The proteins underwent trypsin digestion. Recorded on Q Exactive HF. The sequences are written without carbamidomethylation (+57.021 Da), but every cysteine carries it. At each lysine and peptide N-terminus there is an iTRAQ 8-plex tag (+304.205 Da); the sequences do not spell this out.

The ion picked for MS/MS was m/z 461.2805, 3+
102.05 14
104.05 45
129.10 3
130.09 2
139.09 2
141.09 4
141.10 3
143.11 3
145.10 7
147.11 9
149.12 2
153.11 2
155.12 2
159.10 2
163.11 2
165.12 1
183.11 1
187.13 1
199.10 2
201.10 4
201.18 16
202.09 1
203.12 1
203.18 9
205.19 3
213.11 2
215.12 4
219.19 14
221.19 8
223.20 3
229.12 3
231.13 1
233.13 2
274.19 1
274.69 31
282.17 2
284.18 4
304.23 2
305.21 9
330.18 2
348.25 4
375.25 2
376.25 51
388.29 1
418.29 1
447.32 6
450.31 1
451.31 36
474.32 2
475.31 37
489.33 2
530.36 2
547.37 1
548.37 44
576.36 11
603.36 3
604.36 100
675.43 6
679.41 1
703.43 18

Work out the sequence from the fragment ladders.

Charge 3+ and m/z 461.2805 put the neutral mass of the precursor at 1380.820 Da.

Take water plus a proton (19.018) as the start and read the y series from the C-terminus:
y1 451.31: +432.29 = K(+304.21)
y2 548.37: +97.06 = P
y3 679.41: +131.04 = M
From the final y ion to the full peptide (MH+): 702.42 = a gap, not read here

The b ladder begins at 1.007 (a proton) and is read from the N-terminus:
b1 376.25: +375.24 = A with the terminal +304.21
b2 475.31: +99.06 = V
b3 604.36: +129.05 = E
b4 703.43: +99.07 = V
The whole peptide (MH+ - H2O) lies 660.39 above the last b ion, matching a gap, not read here

The spectrum matches AVEVMPK, whose calculated mass is 1380.826 Da.

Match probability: 0.99
Ion assignments: imm. E at 102.05 | imm. M at 104.05 | internal VE at 229.12 | y2^2+ at 274.69 | whole tag at 305.21 | a1 at 348.25 | b1 at 376.25 | a2 at 447.32 | y1 at 451.31 | b2 at 475.31 | y2-H2O at 530.36 | y2 at 548.37 | a3 at 576.36 | b3 at 604.36 | a4 at 675.43 | y3 at 679.41 | b4 at 703.43